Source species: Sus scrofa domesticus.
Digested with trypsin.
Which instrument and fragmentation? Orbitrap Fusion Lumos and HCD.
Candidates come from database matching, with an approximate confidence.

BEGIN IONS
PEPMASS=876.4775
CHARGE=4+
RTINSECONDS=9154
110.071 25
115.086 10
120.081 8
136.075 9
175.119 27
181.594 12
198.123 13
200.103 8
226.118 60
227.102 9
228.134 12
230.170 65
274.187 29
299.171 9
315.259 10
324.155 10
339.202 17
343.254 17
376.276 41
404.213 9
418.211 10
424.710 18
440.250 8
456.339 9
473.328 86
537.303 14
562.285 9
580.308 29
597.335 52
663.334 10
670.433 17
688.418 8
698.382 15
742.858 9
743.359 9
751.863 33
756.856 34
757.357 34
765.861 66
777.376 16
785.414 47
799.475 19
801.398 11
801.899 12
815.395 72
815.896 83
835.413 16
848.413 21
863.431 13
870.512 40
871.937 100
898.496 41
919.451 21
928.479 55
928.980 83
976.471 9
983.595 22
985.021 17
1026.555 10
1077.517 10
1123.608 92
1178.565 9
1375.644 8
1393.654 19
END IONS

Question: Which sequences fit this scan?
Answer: [TMT6plex]-C[Carbamidomethyl]TATNAAGTTQSHVLLLVQALPQISTPPEVR
Chance of being right: 99%
Competing matches: none

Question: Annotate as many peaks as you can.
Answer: b15(2+) (871.937), y10 (1123.608), b14(2+) iso1 (815.896), b16(2+) iso1 (928.980), b14(2+) (815.395), b13(2+) (765.861), tag ion (230.170), int PQ (226.118), b16(2+) (928.479), y5 (597.335), y7 (785.414), y8 (898.496), b13-18(2+) iso1 (757.357), b13-18(2+) (756.856), y5-17 (580.308), y2 (274.187), y1 (175.119), imm(H) (110.071), b6 (848.413), b7 (919.451), b12 (1393.654), b17(2+) (985.021), int LPQ (339.202), b5 (777.376), y6 (698.382), int PQ-28 (198.123), b15-17(2+) (863.431), int VQ (228.134), int PPE (324.155), b9 (1077.517), y9 (1026.555), b4 (663.334), b8 (976.471), b10 (1178.565), int PE (227.102), b3 (562.285), y5(2+) (299.171), b12-18 (1375.644), int QA (200.103)

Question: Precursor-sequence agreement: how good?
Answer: The error is -0.2 ppm relative to the theoretical m/z of 876.4777.

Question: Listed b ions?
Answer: b3, b4, b5, b6, b7, b8, b9, b10, b12, b13, b14, b15, b16 and b17.

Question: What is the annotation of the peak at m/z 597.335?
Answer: Identity of m/z 597.335: y5 - the last 5 residues (PPEVR), charge 1+.